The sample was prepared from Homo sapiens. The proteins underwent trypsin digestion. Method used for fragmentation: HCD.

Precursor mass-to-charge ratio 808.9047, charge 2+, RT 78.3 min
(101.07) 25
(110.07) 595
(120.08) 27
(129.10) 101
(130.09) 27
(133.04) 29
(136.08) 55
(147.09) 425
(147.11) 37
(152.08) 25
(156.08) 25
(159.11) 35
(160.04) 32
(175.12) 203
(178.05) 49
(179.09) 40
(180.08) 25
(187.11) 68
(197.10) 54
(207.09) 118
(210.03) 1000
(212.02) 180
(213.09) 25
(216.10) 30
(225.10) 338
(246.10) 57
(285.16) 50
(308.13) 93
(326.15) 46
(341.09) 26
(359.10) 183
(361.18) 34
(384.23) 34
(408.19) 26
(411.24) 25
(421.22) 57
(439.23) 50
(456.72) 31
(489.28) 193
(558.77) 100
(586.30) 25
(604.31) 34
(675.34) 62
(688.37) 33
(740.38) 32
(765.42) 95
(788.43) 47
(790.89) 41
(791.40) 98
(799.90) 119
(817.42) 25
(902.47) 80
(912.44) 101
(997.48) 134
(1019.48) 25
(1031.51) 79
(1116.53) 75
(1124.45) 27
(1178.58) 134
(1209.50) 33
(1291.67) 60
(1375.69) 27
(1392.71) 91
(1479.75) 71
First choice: HSTIFENLAN(+0.98)KADR
Match confidence: very high, 99%
Calculated monoisotopic mass: 1615.7954 Da | Precursor error: -0.4 ppm | Intensity explained: 44% | Residues the ladder does not order: A12-D13
Assignments:
110.07 imm(H)
120.08 imm(F)
175.12 y1
197.10 a2
207.09 b2-H2O
225.10 b2
308.13 b3-H2O
326.15 b3
361.18 y3
411.24 a4
421.22 b4-H2O
439.23 b4
489.28 y4
586.30 b5
604.31 y5
675.34 y6
740.38 y13^2
788.43 y7
799.90 parent-H2O^2
902.47 y8
1031.51 y9
1178.58 y10
1291.67 y11
1375.69 y12-NH3
1392.71 y12
1479.75 y13